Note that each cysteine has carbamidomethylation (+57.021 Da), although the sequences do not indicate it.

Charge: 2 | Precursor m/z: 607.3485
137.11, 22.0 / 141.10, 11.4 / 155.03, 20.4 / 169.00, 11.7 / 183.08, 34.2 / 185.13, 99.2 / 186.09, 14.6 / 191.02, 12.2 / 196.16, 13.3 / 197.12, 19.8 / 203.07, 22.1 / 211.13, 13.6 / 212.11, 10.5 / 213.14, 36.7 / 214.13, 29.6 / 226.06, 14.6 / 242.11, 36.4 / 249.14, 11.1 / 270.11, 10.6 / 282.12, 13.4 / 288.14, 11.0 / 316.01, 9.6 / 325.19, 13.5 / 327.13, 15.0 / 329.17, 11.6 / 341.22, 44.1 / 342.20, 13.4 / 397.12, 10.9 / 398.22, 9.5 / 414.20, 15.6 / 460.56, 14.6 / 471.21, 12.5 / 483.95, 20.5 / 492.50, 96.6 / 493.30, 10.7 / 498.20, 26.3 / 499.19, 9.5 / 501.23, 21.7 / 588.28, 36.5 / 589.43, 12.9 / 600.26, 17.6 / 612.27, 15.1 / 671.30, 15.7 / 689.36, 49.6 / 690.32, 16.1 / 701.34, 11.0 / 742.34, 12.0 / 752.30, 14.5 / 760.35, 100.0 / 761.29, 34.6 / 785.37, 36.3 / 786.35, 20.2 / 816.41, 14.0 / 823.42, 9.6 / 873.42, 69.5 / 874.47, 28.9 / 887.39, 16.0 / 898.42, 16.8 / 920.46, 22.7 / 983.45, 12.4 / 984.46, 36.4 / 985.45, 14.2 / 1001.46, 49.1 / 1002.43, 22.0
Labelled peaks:
155.03 y1
226.06 y2
327.13 y3
414.20 y4
501.23 y5
588.28 y6
689.36 y7
760.35 y8
873.42 y9
1001.46 y10
213.14 b2
341.22 b3
887.39 b9
137.11 y1-H2O
671.30 y7-H2O
742.34 y8-H2O
983.45 y10-H2O
984.46 y10-NH3
185.13 a2
589.43 y6 M+1
690.32 y7 M+1
761.29 y8 M+1
874.47 y9 M+1
985.45 y10-NH3 M+1
1002.43 y10 M+1
Peptide matches:
* VIQIATSSSTAK[Label:13C(6)15N(2)] (confidence 99%)
Modified residues: a heavy SILAC label on K12 | Molecular formula: C45[13C]6H92N12[15N]2O19 | Monoisotopic mass: 1212.6805 Da | Matched intensity: 53% | Cleavages seen: 10 of 11 | Source protein: ATP-dependent RNA helicase DHX30 (DHX30, Q7L2E3) | Order taken from the database: V1-I2

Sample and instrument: Origin (species): Homo sapiens. Data acquired on Orbitrap Fusion. Expect fragment mass errors of up to 0.5 m/z.